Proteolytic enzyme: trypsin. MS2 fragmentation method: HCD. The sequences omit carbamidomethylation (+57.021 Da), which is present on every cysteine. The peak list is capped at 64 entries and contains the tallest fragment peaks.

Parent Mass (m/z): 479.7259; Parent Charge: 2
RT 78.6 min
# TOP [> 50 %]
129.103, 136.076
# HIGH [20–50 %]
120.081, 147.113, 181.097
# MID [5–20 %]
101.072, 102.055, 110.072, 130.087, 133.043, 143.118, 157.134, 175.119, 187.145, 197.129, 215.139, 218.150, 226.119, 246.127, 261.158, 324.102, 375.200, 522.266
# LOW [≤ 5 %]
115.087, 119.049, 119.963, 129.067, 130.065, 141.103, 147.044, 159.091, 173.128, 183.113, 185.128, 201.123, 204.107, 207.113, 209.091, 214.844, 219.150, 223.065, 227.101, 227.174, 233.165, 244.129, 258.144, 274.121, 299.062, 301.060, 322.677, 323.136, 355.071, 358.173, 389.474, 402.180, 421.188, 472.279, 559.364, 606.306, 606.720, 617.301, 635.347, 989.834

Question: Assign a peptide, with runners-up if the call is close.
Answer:
1. YCIFNNK 0.98

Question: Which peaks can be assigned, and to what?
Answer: 147.113 y1; 261.158 y2; 375.200 y3; 522.266 y4; 635.347 y5; 324.102 b2; 129.103 y1-H2O; 130.087 y1-NH3; 244.129 y2-NH3; 358.173 y3-NH3; 246.127 internal CI-CO; 274.121 internal CI; 421.188 internal CIF; 120.081 imm(F); 133.043 imm(C(cam)); 136.076 imm(Y)

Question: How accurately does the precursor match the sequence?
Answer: Taking 479.7262 as the calculated m/z, the error equals -0.6 ppm.